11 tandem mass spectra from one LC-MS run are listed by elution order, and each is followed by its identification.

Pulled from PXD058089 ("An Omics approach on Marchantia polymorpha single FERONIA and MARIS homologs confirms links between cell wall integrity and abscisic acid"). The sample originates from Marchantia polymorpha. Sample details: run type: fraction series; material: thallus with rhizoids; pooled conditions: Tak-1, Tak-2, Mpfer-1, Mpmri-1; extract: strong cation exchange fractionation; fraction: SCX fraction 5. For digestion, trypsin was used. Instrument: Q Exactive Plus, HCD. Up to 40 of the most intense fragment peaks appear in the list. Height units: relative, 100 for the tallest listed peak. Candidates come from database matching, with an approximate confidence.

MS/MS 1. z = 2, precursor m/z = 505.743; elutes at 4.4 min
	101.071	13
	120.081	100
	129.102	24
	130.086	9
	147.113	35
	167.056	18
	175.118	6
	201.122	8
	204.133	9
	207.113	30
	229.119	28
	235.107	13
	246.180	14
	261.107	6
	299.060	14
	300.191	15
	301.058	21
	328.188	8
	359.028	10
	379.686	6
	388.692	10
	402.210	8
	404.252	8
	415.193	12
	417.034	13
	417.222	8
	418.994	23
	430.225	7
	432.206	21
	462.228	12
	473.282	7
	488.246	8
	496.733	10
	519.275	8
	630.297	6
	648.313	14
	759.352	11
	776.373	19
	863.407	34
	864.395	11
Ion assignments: 101.071 [Imm-Q], 120.081 [Imm-F], 129.102 [y1-H2O], 130.086 [y1-NH3], 147.113 [y1], 207.113 [a2], 235.107 [b2], 379.686 [y6-H2O++], 388.692 [y6++], 404.252 [y3], 432.206 [y7++], 496.733 [p-H2O++], 519.275 [y4], 630.297 [y5-H2O], 648.313 [y5], 759.352 [y6-NH3], 776.373 [y6], 863.407 [y7]
Interpretation: FSQEDKEK
Chance of being right: 0.99
Theoretical neutral mass: 1009.4716 Da
Cleavages seen: 6 of 7

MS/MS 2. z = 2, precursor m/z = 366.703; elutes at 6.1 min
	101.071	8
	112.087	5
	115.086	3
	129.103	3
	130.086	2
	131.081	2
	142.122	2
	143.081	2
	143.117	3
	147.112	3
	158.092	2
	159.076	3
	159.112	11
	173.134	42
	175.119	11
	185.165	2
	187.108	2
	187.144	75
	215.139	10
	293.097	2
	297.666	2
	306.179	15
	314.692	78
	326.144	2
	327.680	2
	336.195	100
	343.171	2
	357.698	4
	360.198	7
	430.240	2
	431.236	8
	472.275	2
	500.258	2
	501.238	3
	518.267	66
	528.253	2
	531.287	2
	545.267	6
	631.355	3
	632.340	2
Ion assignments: 101.071 [Imm-Q], 112.087 [Imm-R-NH3], 158.092 [y1-NH3], 175.119 [y1], 187.144 [a2], 215.139 [b2], 343.171 [y3-NH3], 357.698 [p-H2O++], 360.198 [y3], 431.236 [y4], 500.258 [y5-H2O], 501.238 [y5-NH3], 518.267 [y5], 631.355 [y6]
Interpretation: TLSAGQR
Chance of being right: 0.95
Theoretical neutral mass: 731.3926 Da
Cleavages seen: 5 of 6

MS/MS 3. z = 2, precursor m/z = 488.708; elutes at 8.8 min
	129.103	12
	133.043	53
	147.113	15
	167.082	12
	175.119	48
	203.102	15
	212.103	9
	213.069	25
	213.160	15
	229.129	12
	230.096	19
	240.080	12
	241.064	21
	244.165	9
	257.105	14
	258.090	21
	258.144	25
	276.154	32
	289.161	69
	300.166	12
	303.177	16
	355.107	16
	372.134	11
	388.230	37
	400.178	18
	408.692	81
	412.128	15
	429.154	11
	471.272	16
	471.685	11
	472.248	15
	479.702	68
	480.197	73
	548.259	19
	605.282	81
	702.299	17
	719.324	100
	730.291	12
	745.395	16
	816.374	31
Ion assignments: 133.043 [a1], 175.119 [y1], 212.103 [internal PN], 230.096 [a2], 240.080 [b2-H2O], 258.090 [b2], 289.161 [y3], 355.107 [b3-NH3], 372.134 [b3], 388.230 [y4], 400.178 [y8-NH3++], 408.692 [y8++], 412.128 [b4-NH3], 429.154 [b4], 479.702 [p-H2O++], 480.197 [p-NH3++], 548.259 [y5], 605.282 [y6], 702.299 [y7-NH3], 719.324 [y7], 816.374 [y8]
Interpretation: C(+57.02)PNGC(+57.02)VGGR
Chance of being right: 0.99
Theoretical neutral mass: 975.4015 Da
Cleavages seen: 7 of 8

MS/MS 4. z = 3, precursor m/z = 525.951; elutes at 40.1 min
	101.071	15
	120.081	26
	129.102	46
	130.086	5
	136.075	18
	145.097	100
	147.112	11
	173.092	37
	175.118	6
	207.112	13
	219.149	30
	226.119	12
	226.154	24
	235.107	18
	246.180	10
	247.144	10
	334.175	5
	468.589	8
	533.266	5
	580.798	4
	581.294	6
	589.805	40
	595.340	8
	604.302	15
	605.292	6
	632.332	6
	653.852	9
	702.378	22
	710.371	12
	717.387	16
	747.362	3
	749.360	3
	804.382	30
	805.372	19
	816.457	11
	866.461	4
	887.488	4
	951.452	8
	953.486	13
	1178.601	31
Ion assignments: 101.071 [Imm-Q], 129.102 [y1-H2O], 130.086 [y1-NH3], 136.075 [Imm-Y], 145.097 [a2], 147.112 [y1], 173.092 [b2], 226.119 [internal PQ], 226.154 [internal PK], 246.180 [y2], 468.589 [y13+++], 580.798 [y11-H2O++], 581.294 [y11-NH3++], 589.805 [y11++], 595.340 [y5], 653.852 [y12++], 702.378 [y13++], 953.486 [y9], 1178.601 [y11]
Interpretation: TAPKPQSGVDSYVVK
Chance of being right: 0.99
Theoretical neutral mass: 1574.8304 Da
Cleavages seen: 7 of 14
Likely also present: YAVLTEQAR [z=2] - 175.118 [y1], 235.107 [b2], 334.175 [b3], 604.302 [y5], 717.387 [y6], 816.457 [y7], 887.488 [y8]

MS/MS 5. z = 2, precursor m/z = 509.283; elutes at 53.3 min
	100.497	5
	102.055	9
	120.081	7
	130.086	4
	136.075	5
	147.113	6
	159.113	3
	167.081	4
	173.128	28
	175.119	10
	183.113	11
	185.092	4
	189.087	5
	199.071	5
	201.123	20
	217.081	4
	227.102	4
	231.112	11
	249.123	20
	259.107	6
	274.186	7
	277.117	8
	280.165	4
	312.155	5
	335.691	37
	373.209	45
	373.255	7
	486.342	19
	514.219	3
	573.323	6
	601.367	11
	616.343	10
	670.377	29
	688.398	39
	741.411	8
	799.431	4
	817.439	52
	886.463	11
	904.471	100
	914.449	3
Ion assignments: 102.055 [Imm-E], 173.128 [a2], 175.119 [y1], 183.113 [b2-H2O], 189.087 [internal SE-CO], 199.071 [internal SE-H2O], 201.123 [b2], 217.081 [internal SE], 274.186 [y2], 312.155 [b3-H2O], 373.255 [y3], 486.342 [y4], 514.219 [b5-H2O], 601.367 [y5], 688.398 [y6], 799.431 [y7-H2O], 817.439 [y7], 886.463 [y8-H2O], 904.471 [y8]
Interpretation: ISESDLVVR
Chance of being right: 0.99
Theoretical neutral mass: 1016.5502 Da
Cleavages seen: 8 of 8
Likely also present: EFAPSIPEK [z=2] - 147.113 [y1], 277.117 [b2], 373.209 [y3], 573.323 [y5], 670.377 [y6], 741.411 [y7]

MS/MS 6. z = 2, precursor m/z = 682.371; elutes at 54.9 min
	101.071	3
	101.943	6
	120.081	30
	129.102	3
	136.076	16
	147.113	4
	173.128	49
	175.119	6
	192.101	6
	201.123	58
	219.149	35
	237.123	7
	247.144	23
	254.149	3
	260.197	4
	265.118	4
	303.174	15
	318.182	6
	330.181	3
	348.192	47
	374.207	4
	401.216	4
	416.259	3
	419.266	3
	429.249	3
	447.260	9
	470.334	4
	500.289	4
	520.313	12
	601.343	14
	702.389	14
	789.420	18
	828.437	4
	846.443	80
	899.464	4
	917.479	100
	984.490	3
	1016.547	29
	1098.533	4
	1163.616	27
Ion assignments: 101.071 [Imm-Q], 120.081 [Imm-F], 173.128 [a2], 175.119 [y1], 201.123 [b2], 219.149 [internal VF-CO], 247.144 [internal VF], 303.174 [y3], 318.182 [internal FVA], 330.181 [b3-H2O], 348.192 [b3], 416.259 [y4], 419.266 [a4], 429.249 [b4-H2O], 447.260 [b4], 500.289 [b5-H2O], 601.343 [y6], 702.389 [y7], 789.420 [y8], 828.437 [y9-H2O], 846.443 [y9], 899.464 [y10-H2O], 917.479 [y10], 1016.547 [y11], 1163.616 [y12]
Interpretation: TVFVAGSTGQIGAR
Chance of being right: 0.99
Theoretical neutral mass: 1362.7256 Da
Cleavages seen: 10 of 13

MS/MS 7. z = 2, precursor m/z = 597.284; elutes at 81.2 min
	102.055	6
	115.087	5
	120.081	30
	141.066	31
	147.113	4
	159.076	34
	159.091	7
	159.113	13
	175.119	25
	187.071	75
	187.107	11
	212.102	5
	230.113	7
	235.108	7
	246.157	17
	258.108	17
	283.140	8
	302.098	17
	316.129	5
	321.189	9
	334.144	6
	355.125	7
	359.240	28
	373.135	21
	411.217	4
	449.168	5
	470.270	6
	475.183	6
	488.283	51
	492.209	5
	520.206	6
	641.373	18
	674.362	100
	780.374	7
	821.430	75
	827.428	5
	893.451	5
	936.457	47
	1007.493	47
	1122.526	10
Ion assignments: 102.055 [Imm-E], 120.081 [Imm-F], 159.076 [a2], 159.091 [Imm-W], 175.119 [y1], 187.071 [b2], 230.113 [a3], 246.157 [y2], 258.108 [b3], 302.098 [internal DAD], 316.129 [internal WE], 355.125 [b4-H2O], 359.240 [y3], 373.135 [b4], 411.217 [y6++], 449.168 [internal DADF], 470.270 [y4-H2O], 488.283 [y4], 492.209 [a5], 520.206 [b5], 674.362 [y5], 821.430 [y6], 936.457 [y7], 1007.493 [y8], 1122.526 [y9]
Interpretation: ADADFWELAR
Chance of being right: 0.99
Theoretical neutral mass: 1192.5513 Da
Cleavages seen: 9 of 9

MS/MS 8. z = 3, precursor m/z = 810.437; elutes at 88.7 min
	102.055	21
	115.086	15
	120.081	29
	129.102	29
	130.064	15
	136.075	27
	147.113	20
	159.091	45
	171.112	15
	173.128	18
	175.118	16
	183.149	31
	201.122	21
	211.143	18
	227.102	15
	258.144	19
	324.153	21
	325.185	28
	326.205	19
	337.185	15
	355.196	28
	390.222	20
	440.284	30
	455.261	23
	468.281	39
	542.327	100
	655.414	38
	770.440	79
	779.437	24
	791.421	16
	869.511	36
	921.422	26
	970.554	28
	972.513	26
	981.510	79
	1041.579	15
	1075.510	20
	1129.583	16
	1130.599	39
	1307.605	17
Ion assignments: 102.055 [Imm-E], 129.102 [y1-H2O], 147.113 [y1], 171.112 [b2], 183.149 [internal PL-CO], 201.122 [y2-NH3], 211.143 [internal PL], 227.102 [internal PE], 258.144 [b3], 324.153 [internal PPE], 325.185 [internal PLN], 337.185 [b4-H2O], 355.196 [b4], 440.284 [a5], 468.281 [b5], 542.327 [y6], 655.414 [y7], 770.440 [y8], 791.421 [b8], 869.511 [y9], 970.554 [y10], 972.513 [y20-H2O++], 981.510 [y20++], 1041.579 [y11]
Interpretation: GLSPLPPEPLNASDATVDIPLGGAK
Chance of being right: 0.99
Theoretical neutral mass: 2428.2850 Da
Cleavages seen: 12 of 24

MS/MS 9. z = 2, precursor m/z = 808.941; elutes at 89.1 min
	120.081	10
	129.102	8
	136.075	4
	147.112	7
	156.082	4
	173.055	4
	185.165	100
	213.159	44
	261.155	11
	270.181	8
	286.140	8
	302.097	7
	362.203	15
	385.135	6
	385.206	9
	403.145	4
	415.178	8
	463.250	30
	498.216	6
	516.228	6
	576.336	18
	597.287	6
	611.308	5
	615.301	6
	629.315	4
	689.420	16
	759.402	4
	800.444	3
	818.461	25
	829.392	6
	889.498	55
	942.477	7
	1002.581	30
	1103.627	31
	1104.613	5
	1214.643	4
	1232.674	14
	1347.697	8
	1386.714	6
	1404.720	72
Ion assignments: 129.102 [y1-H2O], 147.112 [y1], 173.055 [internal GD], 185.165 [a2], 213.159 [b2], 261.155 [y2], 270.181 [b3], 286.140 [internal LGD], 302.097 [internal GDE], 362.203 [y3], 385.206 [b4], 403.145 [internal GDET], 463.250 [y4], 576.336 [y5], 597.287 [b6-H2O], 615.301 [b6], 689.420 [y6], 759.402 [y14++], 800.444 [y7-H2O], 818.461 [y7], 889.498 [y8], 1002.581 [y9], 1103.627 [y10], 1232.674 [y11], 1347.697 [y12], 1386.714 [y13-H2O], 1404.720 [y13]
Interpretation: VLGDETLAELLTTNK
Chance of being right: 0.99
Theoretical neutral mass: 1615.8669 Da
Cleavages seen: 14 of 14

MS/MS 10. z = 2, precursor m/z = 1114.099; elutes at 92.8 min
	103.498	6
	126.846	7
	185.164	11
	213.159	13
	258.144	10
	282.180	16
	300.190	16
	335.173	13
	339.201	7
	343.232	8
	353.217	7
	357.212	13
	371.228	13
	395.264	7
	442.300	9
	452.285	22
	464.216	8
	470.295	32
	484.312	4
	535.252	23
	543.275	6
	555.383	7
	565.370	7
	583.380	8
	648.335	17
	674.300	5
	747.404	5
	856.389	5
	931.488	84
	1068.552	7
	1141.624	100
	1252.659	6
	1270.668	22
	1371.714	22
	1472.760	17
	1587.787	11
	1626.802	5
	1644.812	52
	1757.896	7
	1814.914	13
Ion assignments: 185.164 [a2], 213.159 [b2], 258.144 [internal SLG], 282.180 [b3-H2O], 300.190 [b3], 335.173 [y3], 371.228 [internal ISLG], 395.264 [b4-H2O], 442.300 [a5], 452.285 [b5-H2O], 464.216 [y4], 470.295 [b5], 535.252 [y5], 555.383 [a6], 565.370 [b6-H2O], 583.380 [b6], 648.335 [y6], 747.404 [y7], 931.488 [y9], 1068.552 [b11-H2O], 1141.624 [y11], 1252.659 [y12-H2O], 1270.668 [y12], 1371.714 [y13], 1472.760 [y14], 1587.787 [y15], 1626.802 [y16-H2O], 1644.812 [y16], 1757.896 [y17], 1814.914 [y18]
Interpretation: VISLGIGDTTEPIPSVIAEGMK
Chance of being right: 0.99
Theoretical neutral mass: 2226.1817 Da
Cleavages seen: 16 of 21

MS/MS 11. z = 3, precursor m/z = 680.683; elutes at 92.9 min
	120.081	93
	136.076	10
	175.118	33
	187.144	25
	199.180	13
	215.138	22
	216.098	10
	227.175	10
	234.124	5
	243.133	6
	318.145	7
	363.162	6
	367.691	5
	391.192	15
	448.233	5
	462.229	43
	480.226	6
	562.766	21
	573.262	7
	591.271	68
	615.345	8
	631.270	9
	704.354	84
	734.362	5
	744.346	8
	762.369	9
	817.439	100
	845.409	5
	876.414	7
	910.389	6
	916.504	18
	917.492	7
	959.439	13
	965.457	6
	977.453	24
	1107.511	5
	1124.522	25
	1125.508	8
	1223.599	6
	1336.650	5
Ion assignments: 120.081 [Imm-F], 175.118 [y1], 187.144 [a2], 199.180 [internal IL-CO], 215.138 [b2], 216.098 [internal TN], 227.175 [internal IL], 243.133 [internal LE], 318.145 [internal M(+15.99)GI], 363.162 [internal TNF], 391.192 [y3], 462.229 [y4], 573.262 [y5-H2O], 591.271 [y5], 631.270 [b6-H2O], 704.354 [y6], 762.369 [b7], 817.439 [y7], 845.409 [b8-H2O], 916.504 [y8], 959.439 [b9-H2O], 977.453 [b9], 1124.522 [b10], 1223.599 [b11]
Interpretation: TLTEM(+15.99)GITNFVILEATDR
Chance of being right: 0.99
Theoretical neutral mass: 2039.0245 Da
Cleavages seen: 10 of 17